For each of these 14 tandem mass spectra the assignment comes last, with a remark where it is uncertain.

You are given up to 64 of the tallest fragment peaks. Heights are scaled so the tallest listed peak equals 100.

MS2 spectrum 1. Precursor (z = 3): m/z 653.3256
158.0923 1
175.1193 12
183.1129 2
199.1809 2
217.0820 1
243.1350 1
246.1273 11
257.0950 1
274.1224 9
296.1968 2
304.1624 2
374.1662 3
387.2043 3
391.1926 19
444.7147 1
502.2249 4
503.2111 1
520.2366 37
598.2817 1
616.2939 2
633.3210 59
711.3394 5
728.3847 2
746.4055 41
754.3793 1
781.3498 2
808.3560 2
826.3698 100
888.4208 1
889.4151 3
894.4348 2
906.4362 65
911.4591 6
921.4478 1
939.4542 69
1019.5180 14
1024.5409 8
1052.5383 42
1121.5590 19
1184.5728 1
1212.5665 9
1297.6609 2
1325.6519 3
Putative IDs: no peptide assigned
Measured neutral mass: 1956.955 Da

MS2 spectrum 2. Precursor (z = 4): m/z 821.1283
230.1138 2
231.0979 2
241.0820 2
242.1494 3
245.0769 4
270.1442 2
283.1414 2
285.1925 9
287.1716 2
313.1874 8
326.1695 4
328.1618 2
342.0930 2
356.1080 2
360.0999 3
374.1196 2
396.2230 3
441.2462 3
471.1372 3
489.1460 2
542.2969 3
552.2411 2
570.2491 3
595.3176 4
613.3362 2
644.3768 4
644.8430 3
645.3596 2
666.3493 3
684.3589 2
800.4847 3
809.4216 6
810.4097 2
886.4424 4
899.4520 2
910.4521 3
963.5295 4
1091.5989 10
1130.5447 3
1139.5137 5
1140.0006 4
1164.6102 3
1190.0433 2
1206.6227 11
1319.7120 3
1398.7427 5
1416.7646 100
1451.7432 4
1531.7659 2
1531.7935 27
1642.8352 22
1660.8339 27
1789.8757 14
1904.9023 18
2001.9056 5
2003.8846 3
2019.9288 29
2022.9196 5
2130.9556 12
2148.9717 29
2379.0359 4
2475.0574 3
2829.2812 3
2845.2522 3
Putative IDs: no reliable match
Measured neutral mass: 3280.484 Da

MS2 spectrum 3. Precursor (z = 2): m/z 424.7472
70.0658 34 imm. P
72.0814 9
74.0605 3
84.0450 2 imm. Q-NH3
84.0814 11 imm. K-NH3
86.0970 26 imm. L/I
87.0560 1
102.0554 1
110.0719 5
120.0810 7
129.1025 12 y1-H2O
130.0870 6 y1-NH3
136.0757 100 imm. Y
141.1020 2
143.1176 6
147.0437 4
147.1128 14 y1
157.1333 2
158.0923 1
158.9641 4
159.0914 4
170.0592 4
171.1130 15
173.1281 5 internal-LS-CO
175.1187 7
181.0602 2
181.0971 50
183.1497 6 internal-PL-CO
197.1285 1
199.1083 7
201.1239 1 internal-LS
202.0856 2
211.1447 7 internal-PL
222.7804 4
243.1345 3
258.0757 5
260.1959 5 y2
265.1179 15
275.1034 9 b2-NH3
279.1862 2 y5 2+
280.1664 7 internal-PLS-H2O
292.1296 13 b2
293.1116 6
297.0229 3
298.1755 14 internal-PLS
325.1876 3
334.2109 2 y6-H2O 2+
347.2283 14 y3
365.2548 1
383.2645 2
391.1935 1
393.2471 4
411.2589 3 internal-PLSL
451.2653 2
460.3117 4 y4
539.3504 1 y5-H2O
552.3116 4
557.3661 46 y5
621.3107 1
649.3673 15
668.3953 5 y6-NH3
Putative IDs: {"YQPLSLK": 0.90}
Theoretical neutral mass: 847.4804 Da | Measured neutral mass: 847.480 Da | Stretches of unproven order: Y1-Q2

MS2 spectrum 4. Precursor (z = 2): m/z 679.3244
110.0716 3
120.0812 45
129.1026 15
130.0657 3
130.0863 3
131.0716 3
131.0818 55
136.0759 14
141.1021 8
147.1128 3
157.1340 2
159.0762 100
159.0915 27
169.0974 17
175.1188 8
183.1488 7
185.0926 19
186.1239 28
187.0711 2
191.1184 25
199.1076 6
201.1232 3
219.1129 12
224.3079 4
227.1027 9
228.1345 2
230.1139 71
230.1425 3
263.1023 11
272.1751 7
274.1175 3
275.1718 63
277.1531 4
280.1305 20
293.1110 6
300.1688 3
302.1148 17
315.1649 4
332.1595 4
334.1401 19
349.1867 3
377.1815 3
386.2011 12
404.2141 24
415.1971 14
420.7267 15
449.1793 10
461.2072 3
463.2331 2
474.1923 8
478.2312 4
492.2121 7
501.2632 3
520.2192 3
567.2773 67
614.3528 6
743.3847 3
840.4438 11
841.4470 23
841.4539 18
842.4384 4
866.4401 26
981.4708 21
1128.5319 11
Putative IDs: no confident match
Measured neutral mass: 1356.634 Da

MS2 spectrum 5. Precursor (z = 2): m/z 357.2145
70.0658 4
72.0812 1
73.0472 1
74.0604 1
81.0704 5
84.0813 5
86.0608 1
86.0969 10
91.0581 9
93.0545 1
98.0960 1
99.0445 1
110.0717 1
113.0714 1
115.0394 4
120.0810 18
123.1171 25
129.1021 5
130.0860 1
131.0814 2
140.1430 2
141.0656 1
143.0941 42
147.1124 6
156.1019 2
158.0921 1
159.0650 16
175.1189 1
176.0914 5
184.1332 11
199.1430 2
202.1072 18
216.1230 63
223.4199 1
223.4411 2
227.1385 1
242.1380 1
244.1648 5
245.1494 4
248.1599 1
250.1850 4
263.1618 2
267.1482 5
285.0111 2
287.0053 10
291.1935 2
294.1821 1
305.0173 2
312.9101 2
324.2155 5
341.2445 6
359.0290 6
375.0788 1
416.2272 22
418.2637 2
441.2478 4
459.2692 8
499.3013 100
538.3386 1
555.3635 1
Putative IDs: unidentified
Measured neutral mass: 712.414 Da

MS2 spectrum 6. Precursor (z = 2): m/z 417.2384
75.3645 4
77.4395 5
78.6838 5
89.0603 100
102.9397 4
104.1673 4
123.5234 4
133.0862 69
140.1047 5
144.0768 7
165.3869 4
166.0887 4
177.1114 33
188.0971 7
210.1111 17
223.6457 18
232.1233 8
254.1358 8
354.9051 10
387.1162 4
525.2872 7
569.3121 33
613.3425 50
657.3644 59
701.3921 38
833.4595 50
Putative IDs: unassigned
Measured neutral mass: 832.462 Da

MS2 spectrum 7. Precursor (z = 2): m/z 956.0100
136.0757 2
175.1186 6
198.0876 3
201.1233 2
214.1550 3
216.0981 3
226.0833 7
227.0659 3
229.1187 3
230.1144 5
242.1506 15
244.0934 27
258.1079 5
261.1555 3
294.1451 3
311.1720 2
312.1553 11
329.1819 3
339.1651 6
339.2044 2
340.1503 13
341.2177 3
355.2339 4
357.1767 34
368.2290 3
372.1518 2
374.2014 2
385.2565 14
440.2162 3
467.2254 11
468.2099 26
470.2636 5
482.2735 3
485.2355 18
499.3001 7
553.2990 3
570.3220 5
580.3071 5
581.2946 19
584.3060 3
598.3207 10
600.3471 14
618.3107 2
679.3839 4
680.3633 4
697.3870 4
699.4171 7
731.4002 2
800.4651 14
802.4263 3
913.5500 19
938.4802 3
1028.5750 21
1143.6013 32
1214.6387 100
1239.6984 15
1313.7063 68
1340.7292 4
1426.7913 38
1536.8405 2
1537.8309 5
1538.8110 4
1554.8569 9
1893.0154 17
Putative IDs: not identified
Measured neutral mass: 1910.005 Da

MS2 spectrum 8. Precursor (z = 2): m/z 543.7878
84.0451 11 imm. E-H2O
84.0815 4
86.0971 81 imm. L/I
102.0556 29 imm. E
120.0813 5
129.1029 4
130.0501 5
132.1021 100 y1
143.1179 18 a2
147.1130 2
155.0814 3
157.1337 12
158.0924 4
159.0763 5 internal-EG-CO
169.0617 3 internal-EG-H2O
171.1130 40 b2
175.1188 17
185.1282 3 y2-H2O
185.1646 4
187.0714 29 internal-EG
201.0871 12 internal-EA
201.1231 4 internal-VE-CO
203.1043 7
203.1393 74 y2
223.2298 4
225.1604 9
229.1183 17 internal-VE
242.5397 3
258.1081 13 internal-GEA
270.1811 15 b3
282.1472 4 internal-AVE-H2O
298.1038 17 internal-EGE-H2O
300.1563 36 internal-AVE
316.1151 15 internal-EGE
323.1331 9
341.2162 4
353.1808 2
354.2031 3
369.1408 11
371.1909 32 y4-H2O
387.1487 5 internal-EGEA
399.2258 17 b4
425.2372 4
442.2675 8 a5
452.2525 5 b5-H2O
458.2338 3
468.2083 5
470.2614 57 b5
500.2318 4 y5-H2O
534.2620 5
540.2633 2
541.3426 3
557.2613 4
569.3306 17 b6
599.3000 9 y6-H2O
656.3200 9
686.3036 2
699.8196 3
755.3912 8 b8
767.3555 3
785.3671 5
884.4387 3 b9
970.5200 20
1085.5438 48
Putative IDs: {"VAVEAVEGEAL": 0.98}
Theoretical neutral mass: 1085.5605 Da | Measured neutral mass: 1085.561 Da | Stretches of unproven order: V1-A2, E7-G8

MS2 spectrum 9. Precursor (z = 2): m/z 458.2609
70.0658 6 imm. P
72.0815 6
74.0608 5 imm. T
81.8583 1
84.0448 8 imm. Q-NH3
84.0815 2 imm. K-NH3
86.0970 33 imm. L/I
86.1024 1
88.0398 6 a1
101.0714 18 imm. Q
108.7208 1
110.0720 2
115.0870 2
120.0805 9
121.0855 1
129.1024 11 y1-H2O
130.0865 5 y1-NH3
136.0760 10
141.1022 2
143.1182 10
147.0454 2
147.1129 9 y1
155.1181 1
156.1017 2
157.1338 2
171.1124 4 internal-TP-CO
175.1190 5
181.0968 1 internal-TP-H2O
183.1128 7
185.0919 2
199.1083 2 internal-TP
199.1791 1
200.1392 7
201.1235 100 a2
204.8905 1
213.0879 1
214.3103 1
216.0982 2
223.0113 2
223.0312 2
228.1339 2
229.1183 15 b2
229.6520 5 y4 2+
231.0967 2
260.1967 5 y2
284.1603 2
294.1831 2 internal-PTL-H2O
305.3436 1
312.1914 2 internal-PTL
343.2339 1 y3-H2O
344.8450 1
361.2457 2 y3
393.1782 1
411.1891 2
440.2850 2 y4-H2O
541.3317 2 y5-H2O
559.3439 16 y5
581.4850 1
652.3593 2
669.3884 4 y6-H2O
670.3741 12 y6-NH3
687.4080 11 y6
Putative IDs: {"DLQTPTLK": 0.95}
Theoretical neutral mass: 914.5073 Da | Protein's organism: Verticillium dahliae | Measured neutral mass: 914.507 Da | Stretches of unproven order: D1-L2

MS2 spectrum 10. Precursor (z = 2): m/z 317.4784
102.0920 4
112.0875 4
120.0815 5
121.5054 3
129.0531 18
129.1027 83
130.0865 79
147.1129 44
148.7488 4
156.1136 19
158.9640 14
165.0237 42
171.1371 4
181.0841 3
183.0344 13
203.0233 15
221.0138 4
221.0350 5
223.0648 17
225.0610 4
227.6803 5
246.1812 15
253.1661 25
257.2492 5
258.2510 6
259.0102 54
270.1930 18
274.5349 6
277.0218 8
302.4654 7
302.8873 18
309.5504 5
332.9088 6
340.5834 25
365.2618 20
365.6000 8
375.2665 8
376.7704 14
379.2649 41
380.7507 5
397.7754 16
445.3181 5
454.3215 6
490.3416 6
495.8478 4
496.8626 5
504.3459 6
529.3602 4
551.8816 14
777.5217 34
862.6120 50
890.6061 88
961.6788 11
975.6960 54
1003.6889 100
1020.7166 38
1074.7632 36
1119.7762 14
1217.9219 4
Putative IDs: unknown
Measured neutral mass: 632.942 Da

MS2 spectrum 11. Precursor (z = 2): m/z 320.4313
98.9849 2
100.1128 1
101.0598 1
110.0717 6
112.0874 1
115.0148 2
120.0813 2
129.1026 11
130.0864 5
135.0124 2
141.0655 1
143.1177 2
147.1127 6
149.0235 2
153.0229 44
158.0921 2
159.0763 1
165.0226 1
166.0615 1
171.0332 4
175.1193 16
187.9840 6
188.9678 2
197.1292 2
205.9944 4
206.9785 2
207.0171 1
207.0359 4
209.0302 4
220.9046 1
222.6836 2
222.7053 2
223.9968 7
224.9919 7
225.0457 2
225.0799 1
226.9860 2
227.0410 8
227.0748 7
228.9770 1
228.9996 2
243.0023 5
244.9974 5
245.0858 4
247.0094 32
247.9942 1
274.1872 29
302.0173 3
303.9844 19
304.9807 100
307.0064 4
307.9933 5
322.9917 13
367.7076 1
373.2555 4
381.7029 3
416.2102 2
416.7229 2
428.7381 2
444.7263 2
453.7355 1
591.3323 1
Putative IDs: no reliable match
Measured neutral mass: 638.848 Da

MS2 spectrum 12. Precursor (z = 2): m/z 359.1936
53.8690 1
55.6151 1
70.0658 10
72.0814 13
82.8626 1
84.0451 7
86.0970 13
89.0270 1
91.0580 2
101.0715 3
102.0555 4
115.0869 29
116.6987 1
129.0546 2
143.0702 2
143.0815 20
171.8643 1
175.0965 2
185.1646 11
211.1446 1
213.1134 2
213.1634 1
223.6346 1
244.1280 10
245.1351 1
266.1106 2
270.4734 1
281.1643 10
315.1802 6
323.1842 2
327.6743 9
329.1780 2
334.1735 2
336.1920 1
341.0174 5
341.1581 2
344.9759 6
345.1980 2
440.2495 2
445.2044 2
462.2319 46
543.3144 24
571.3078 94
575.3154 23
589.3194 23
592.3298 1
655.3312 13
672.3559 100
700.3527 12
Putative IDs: unassigned
Measured neutral mass: 716.373 Da

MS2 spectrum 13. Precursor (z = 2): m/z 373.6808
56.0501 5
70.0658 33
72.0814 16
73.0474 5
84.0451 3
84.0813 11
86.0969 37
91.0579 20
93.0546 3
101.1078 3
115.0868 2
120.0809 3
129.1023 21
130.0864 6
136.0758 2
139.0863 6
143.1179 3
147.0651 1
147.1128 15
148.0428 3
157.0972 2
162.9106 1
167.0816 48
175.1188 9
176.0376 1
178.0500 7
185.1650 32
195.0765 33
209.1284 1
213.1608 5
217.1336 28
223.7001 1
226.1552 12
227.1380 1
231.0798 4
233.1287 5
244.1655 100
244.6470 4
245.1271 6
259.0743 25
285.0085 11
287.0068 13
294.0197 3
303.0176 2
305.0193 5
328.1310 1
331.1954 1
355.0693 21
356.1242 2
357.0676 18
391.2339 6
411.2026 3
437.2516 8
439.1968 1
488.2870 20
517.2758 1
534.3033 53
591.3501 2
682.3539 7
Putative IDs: unknown
Measured neutral mass: 745.347 Da

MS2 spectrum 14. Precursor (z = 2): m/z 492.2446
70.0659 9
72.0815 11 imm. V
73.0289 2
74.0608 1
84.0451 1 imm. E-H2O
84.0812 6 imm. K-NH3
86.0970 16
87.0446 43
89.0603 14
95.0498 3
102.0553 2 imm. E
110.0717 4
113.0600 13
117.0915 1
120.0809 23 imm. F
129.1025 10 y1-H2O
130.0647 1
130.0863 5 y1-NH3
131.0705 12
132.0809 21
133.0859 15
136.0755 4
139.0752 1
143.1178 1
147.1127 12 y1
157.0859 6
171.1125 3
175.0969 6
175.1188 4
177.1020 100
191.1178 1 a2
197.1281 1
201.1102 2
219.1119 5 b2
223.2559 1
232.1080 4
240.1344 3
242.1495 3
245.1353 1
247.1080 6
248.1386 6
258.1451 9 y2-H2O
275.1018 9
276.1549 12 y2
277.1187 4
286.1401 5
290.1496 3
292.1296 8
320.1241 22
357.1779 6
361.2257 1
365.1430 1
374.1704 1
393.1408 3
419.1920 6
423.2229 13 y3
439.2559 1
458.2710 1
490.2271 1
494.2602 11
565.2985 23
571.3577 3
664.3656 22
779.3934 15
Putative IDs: {"FAVGEGFEK": 0.30}
Measured neutral mass: 982.475 Da

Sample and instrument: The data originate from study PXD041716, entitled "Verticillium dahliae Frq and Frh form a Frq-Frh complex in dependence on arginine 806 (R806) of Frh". The biological material was derived from Verticillium dahliae JR2. Cleavage enzyme: trypsin. Instrument = Q Exactive HF. Processing: isotope clusters collapsed and converted to charge 1; other peaks left as measured.